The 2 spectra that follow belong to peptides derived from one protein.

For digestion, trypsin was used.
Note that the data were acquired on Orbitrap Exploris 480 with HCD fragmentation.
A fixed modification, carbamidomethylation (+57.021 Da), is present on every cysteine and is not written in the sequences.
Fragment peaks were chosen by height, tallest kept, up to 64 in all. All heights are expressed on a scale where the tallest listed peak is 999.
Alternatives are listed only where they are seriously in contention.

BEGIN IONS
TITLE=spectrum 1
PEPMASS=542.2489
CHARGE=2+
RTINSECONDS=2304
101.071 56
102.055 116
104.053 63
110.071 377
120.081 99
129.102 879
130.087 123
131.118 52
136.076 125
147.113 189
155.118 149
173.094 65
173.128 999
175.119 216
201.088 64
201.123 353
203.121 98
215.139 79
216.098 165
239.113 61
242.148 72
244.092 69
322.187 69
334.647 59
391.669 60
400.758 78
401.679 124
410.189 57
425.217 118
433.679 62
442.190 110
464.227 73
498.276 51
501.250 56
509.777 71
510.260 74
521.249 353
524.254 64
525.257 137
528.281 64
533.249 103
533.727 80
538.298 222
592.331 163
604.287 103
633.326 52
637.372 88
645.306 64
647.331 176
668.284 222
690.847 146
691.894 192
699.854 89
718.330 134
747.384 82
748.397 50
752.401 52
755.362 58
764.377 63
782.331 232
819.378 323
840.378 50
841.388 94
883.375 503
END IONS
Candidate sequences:
#1 SITNM(ox)GGTMR: 0.99
Matched peaks: 173.13 -> a2+, 883.38 -> y8+, 201.12 -> b2+, 521.25 -> y5+, 819.38 -> y8-CH4SO+, 782.33 -> y7+, 668.28 -> y6+, 175.12 -> y1+, 216.10 -> int(GGT), 718.33 -> y7-CH4SO+, 442.19 -> y8++, 604.29 -> y6-CH4SO+, 533.25 -> precursor-H2O++, 464.23 -> y4+, 104.05 -> immonium M, 433.68 -> y8-NH3++, 391.67 -> y7++, 334.65 -> y6++, 410.19 -> y8-CH4SO++

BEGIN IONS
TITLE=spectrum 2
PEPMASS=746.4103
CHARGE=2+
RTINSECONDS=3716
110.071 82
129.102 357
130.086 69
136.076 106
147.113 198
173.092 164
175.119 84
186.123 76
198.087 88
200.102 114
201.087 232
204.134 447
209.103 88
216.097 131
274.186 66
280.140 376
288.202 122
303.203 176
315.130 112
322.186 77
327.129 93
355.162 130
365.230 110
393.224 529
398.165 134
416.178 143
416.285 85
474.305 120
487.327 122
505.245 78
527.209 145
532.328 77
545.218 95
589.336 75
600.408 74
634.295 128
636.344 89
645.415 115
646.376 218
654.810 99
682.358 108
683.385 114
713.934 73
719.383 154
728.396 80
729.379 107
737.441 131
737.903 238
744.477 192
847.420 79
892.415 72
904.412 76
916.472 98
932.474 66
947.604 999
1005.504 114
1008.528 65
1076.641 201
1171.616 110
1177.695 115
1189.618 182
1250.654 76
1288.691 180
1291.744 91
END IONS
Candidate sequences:
#1 AENTEPLHIALVGK: 0.99
Matched peaks: 947.60 -> y9+, 204.13 -> y2+, 129.10 -> y1-H2O+, 737.90 -> precursor-NH3++, 201.09 -> b2+, 646.38 -> y12++, 1076.64 -> y10+, 147.11 -> y1+, 1189.62 -> b11+, 1288.69 -> b12+, 303.20 -> y3+, 173.09 -> a2+, 527.21 -> b5-H2O+, 416.18 -> b4+, 398.17 -> b4-H2O+, 216.10 -> int(NT), 487.33 -> y5+, 474.31 -> y9++, 1177.70 -> y11+, 1005.50 -> b9+, 315.13 -> b3+, 1171.62 -> b11-H2O+, 545.22 -> b5+, 1291.74 -> y12+, 198.09 -> int(NT-H2O), 416.29 -> y4+, 110.07 -> immonium H, 532.33 -> int(PLHIA), 322.19 -> int(HIA), 186.12 -> y2-H2O+, 600.41 -> y6+, 892.42 -> b8+, 130.09 -> y1-NH3+

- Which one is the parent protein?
  CTP synthase (pyrG, A0A6N2SFB1, Bacteroides intestinalis).

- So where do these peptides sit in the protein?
  AENTEPLHIALVGK (289-302), SITNMGGTMR (426-435).

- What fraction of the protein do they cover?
  24 of 543 residues, which is 4%.